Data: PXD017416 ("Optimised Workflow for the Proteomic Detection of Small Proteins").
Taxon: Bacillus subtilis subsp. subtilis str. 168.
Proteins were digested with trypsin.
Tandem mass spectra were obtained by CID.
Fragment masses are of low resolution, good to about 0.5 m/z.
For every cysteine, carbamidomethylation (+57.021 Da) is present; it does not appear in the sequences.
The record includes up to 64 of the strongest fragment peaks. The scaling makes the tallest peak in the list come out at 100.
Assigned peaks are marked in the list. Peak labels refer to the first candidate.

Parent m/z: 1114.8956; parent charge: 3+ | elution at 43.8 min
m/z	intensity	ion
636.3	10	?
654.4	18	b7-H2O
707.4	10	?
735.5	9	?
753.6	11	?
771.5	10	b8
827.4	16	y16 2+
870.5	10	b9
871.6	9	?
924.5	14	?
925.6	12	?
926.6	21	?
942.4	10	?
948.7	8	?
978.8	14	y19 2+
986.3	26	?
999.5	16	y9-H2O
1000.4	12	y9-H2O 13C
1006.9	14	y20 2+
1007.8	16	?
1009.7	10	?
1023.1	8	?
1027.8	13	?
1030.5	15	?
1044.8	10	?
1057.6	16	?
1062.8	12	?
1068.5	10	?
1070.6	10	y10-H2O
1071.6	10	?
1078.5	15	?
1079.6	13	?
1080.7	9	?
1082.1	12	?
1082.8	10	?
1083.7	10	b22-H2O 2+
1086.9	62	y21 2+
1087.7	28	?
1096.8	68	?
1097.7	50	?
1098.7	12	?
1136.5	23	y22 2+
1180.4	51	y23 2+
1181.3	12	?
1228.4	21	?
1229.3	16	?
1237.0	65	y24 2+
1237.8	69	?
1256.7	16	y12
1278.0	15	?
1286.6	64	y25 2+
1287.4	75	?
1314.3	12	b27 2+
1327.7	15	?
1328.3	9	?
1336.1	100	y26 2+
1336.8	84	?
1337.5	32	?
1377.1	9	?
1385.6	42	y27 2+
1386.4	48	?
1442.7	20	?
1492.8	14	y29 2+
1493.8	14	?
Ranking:
  AEGTTLVVVNSVCGCAAGLARPAATQ[Deamidated]AVLQNDK (0.30)
  AEGTTLVVVNSVCGCAAGLARPAATQAVLQN[Deamidated]DK (0.25)
  AEGTTLVVVNSVCGCAAGLARPAATQAVLQ[Deamidated]NDK (0.25)